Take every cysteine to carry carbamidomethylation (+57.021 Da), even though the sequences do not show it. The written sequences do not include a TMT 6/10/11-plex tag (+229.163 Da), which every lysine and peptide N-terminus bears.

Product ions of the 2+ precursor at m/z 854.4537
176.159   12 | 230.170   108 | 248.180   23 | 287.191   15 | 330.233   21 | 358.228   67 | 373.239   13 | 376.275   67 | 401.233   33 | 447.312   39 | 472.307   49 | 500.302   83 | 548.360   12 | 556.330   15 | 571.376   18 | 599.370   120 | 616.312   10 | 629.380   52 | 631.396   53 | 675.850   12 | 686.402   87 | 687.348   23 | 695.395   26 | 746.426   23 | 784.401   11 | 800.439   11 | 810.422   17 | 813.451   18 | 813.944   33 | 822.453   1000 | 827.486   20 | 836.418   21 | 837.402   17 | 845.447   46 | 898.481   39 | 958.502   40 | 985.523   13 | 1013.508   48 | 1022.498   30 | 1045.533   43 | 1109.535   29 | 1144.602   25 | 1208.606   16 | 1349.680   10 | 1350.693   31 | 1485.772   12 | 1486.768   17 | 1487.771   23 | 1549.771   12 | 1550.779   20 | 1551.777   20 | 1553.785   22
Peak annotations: 376.275 [y1], 447.312 [y2], 548.360 [y3], 695.395 [y4], 810.422 [y5], 1022.498 [y7], 1109.535 [y8], 1208.606 [y9], 287.191 [b1], 401.233 [b2], 500.302 [b3], 599.370 [b4], 686.402 [b5], 898.481 [b7], 1013.508 [b8], 631.396 [y4-64], 746.426 [y5-64], 958.502 [y7-64], 1045.533 [y8-64], 1144.602 [y9-64], 373.239 [a2], 472.307 [a3], 571.376 [a4], 822.453 [prec-64^2], 845.447 [prec-18^2], 230.170 [cleaved tag]
Leading candidate: GNVVSPDDM[+15.9949]TAK
Assignment confidence: 99%
Mods: oxidation on M9
Chemical formula: C66[13C]8H124N16[15N]2O25S
Calculated mass: 1706.8915 Da
Mass error: +0.8 ppm
Protein: Leucine--tRNA ligase (leuS, A0ABX6NDF9)
Species: Oceanidesulfovibrio marinus
Measured neutral mass: 1706.893 Da
Order taken from the database: P6-D7

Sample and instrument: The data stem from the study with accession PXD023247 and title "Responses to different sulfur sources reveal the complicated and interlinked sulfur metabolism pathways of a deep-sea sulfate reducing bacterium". The material is from Oceanidesulfovibrio marinus. Sample conditions: run type: fraction series; strain: CS1; material: cells. The peptides come from proteins digested with trypsin. Instrument: Q Exactive Plus, HCD.